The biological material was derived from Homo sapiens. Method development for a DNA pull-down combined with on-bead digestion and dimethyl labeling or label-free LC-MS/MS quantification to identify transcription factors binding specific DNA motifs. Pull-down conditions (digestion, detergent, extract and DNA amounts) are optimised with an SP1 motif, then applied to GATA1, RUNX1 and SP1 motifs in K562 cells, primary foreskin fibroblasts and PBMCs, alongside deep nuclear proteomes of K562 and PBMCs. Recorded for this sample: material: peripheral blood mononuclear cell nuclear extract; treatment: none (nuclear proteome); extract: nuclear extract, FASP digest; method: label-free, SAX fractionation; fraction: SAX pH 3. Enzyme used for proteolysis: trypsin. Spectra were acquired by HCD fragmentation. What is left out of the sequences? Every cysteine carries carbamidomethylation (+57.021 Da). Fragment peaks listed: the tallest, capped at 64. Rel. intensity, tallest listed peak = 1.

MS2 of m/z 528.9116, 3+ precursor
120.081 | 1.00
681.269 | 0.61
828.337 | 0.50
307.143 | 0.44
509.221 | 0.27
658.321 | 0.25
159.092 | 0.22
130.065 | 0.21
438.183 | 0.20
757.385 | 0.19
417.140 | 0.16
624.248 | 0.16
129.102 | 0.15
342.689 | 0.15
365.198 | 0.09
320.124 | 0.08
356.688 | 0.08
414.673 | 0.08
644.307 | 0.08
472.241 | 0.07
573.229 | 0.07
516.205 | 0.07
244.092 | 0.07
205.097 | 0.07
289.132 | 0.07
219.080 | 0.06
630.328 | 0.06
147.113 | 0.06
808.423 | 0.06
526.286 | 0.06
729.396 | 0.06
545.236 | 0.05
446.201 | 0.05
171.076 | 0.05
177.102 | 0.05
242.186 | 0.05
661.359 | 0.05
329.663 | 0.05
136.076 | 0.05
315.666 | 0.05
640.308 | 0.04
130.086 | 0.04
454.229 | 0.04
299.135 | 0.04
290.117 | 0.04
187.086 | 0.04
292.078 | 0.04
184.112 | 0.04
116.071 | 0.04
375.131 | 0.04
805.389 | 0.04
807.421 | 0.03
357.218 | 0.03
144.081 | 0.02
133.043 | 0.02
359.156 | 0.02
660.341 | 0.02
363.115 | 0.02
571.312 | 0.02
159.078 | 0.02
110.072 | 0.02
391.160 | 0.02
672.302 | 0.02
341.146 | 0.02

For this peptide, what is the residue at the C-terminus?
K (lysine).

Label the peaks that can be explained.
y1 (147.11), y2 (307.14), y3 (438.18), y4 (509.22), y5 (624.25), y6 (681.27), y7 (828.34), y7++ (414.67), b2 (242.19), b4 (472.24), b5 (658.32), b5++ (329.66), b6 (757.39), y1-H2O (129.10), y1-NH3 (130.09), y2-H2O (289.13), y2-NH3 (290.12), b4-H2O (454.23), b5-H2O (640.31), a5 (630.33), a6 (729.40), int(FG-CO) (177.10), int(FG) (205.10), int(GDA) (244.09), int(MC) (292.08), int(FGD) (320.12), int(KDD) (359.16), int(AMC) (363.12), int(GDAM) (375.13), int(FGDA) (391.16), int(DDW) (417.14), int(DDWV) (516.21), int(KDDW) (545.24), imm(F) (120.08), imm(C(cam)) (133.04), imm(W) (159.09)

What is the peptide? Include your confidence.
LKDDWVFGDAMCK - very strong, 99%